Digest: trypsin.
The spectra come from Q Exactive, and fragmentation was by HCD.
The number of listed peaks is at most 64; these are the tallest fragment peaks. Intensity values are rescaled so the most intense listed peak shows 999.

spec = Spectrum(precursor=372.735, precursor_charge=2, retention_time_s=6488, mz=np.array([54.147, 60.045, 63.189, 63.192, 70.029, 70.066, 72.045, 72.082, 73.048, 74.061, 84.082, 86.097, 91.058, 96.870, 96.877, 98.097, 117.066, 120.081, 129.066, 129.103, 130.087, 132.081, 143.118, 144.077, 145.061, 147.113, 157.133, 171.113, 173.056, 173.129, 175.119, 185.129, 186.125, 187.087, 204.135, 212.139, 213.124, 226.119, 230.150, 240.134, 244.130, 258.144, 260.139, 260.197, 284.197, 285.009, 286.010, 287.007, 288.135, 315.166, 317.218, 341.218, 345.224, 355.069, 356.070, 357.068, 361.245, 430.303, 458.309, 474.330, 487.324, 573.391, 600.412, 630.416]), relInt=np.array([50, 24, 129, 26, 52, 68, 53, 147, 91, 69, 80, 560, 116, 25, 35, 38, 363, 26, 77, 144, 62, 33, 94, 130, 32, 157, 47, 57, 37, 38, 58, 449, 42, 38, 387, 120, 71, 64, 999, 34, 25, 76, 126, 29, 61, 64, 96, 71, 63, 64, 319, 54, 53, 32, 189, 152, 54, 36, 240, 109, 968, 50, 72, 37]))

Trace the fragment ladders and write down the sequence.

At charge 2+, a precursor m/z of 372.735 gives a neutral mass of 743.455 Da.

The y-ion series, read from the C-terminus, with a start of 19.018 (water plus a proton):
y1 147.113: +128.095 = K
y2 204.135: +57.022 = G
y3 317.218: +113.083 = L/I
y4 430.303: +113.085 = L/I
y5 487.324: +57.021 = G
y6 600.412: +113.088 = L/I
Remaining mass between the last y ion and MH+: 144.05 = S with the terminal +57.02

b series read N-terminus first; origin at a proton (1.007):
b1 145.061: +144.054 = S with the terminal +57.02
b2 258.144: +113.083 = L/I
b3 315.166: +57.022 = G

(+57.02)-SIGILGK matches; calculated mass 743.454 Da. The masses do not tell L from I, so that choice is not read from the ladders.

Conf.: good, 90%
Labelled peaks: 230.15 a2, 487.32 y5, 86.10 imm. L/I, 204.14 y2, 117.07 a1, 317.22 y3, 147.11 y1, 129.10 y1-18, 143.12 IG-28 internal, 84.08 imm. K-17, 258.14 b2, 600.41 y6, 315.17 b3, 130.09 y1-17, 284.20 IGI internal, 171.11 IG internal, 341.22 GILG internal, 186.13 y2-18, 430.30 y4, 240.13 b2-18, 145.06 b1, 60.05 imm. S